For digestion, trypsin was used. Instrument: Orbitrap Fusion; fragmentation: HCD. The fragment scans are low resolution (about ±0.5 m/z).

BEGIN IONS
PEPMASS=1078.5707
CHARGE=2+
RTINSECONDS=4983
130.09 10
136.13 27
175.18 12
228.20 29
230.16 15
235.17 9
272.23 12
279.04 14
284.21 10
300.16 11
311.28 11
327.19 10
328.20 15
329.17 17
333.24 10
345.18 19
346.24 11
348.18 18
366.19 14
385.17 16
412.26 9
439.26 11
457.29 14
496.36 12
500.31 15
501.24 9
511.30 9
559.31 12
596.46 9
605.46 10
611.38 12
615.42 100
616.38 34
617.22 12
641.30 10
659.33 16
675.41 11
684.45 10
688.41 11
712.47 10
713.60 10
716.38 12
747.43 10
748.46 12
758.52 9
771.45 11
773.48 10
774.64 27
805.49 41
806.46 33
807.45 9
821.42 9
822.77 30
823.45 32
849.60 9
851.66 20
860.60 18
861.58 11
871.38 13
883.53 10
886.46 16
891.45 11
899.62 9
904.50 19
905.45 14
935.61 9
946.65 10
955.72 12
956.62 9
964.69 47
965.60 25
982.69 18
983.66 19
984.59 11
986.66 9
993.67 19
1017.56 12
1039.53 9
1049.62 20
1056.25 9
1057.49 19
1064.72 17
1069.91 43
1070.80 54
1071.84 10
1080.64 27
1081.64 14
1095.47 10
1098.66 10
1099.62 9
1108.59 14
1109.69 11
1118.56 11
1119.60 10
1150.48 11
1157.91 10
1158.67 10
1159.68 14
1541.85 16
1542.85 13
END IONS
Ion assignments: y(1) +R = 175.18, y(6) = 615.42, y(18)++ = 964.69, b(3) +LDR = 385.17, b(4) +D = 500.31, b(6) +SE = 716.38, b(7) +G = 773.48, b(8) +L = 886.46, b(10) +LV = 1098.66, b(14) = 1541.85, y(2)-H2O = 228.20, b(10)-H2O = 1080.64, a(5) = 559.31, a(6) = 688.41, parent-H2O++ = 1069.91, y(6) M+1 = 616.38, b(10)-H2O M+1 = 1081.64, b(14) M+1 = 1542.85
Top hit: LDRDSEGLLVLTNDGALQAR - 0.99
Mods: none; Molecular formula: C90H154N28O33; Precursor mass error: +1.6 ppm; Matched intensity: 27%; Bonds covered: 9 of 19; Order not shown by the fragments: L1-D2, S5-E6, L9-V10, L11-D14, G15-A19